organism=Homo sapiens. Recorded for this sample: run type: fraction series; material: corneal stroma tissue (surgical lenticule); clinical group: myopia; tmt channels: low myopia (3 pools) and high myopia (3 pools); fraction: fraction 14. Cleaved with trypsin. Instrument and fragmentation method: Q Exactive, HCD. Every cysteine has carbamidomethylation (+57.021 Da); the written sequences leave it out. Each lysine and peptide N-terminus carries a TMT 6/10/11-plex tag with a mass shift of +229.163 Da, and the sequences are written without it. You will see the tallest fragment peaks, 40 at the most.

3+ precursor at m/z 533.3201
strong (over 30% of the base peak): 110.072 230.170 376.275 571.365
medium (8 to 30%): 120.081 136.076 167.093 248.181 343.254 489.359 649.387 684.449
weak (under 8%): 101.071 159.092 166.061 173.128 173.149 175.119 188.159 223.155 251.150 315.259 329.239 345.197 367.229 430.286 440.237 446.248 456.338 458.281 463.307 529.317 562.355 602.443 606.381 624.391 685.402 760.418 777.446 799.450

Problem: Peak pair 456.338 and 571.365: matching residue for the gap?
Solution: The step is 115.027; aspartate (D) has residue mass 115.027 and matches it.

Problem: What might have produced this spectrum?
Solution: {"LLDLHQSWK": "firm, 99%"}

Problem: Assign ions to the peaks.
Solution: {"H immonium": 110.072, "whole tag": 230.170, "b3": 571.365, "y1": 376.275, "b4": 684.449, "y3": 649.387, "b1": 343.254, "internal-LH": 251.150, "W immonium": 159.092, "y2": 562.355, "Q immonium": 101.071, "a1": 315.259, "y4": 777.446, "internal-LH-CO": 223.155, "y4-NH3": 760.418, "b2": 456.338}

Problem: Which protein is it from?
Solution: Geranylgeranyl transferase type-1 subunit beta (PGGT1B, P53609), residues 354 to 362.

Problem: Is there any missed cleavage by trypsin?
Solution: Count: 0.

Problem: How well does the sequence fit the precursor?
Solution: The error is -0.6 ppm, given a calculated m/z of 533.3204.

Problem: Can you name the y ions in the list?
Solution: y1, y2, y3 and y4.